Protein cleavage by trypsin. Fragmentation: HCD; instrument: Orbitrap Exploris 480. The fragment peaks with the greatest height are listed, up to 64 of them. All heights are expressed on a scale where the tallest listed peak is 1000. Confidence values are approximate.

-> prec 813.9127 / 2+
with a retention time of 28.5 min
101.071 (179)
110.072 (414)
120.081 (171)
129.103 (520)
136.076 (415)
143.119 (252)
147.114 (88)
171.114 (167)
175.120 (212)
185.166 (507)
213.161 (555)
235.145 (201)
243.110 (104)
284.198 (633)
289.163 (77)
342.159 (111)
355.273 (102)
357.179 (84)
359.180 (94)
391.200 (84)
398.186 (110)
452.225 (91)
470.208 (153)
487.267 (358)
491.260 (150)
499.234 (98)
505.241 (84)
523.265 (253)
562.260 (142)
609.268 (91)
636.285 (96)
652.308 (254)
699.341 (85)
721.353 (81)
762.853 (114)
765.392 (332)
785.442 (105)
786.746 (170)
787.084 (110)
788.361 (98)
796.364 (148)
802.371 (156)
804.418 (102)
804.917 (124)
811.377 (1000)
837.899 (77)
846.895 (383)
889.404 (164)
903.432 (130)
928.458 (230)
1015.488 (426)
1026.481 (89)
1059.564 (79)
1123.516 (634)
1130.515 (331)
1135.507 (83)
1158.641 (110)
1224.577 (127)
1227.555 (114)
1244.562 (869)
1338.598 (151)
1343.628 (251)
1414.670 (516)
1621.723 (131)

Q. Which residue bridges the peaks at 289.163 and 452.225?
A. The match is tyrosine (Y): gap 163.062, residue mass 163.063.

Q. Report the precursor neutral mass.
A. 1625.811 Da, found by subtracting 1.00728 from the m/z and multiplying the difference by 2.

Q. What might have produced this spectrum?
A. IVAVNDSYLEAYNR 99%

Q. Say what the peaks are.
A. y1+ +R = 175.120; y2+ +N = 289.163; y3+ +Y = 452.225; y4+ +A = 523.265; y5+ +E = 652.308; y6+ +L = 765.392; y7+ +Y = 928.458; y8+ +S = 1015.488; y9+ +D = 1130.515; y10+ +N = 1244.562; y11+ +V = 1343.628; y12+ +A = 1414.670; b2+ +IV = 213.161; b3+ +A = 284.198; a2+ = 185.166; internal VA-CO = 143.119; internal VA = 171.114; imm Y = 136.076
Likely also present: YVQNMLAPWNTPHTGEDAPSGR, charge 3, m/z 814.38; its peaks: b3+ = 391.200; y5+ = 487.267; b4+ = 505.241; b5+ = 636.285; y8+ = 788.361; y9+ = 889.404; y11+ = 1123.516